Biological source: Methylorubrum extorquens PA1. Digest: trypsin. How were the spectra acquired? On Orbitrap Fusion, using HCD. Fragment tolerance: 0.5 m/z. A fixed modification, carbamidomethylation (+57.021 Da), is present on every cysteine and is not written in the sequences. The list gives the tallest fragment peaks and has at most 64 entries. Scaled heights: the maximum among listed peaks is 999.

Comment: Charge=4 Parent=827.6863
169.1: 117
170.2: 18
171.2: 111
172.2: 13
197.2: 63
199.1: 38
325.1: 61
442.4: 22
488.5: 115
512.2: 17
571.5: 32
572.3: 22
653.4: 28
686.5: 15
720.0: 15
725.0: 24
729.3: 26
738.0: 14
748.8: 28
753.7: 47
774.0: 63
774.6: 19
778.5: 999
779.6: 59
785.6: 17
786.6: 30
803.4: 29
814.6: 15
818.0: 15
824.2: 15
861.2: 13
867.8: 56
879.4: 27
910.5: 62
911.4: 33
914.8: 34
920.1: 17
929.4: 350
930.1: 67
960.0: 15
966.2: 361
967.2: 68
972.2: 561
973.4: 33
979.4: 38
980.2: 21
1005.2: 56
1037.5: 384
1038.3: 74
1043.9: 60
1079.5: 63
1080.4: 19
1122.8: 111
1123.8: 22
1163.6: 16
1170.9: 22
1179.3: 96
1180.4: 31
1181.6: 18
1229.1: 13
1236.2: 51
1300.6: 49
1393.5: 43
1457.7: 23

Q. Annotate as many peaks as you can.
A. 442.4 is y4, 914.8 is y16++, 1122.8 is y20++, 1179.3 is y21++, 786.6 is y21+++, 1393.5 is y25++, 929.4 is y25+++, 972.2 is y26+++, 1037.5 is y28+++, 199.1 is b2, 171.2 is a2, 966.2 is y26-H2O+++ or y26-NH3+++

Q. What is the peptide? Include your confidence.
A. VVPVQGEEILSAEEAAKREPNYLVDEIGPR
Confidence in the match: 99%
Alternatives: none

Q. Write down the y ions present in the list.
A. y4, y16, y20, y21, y25, y26 and y28.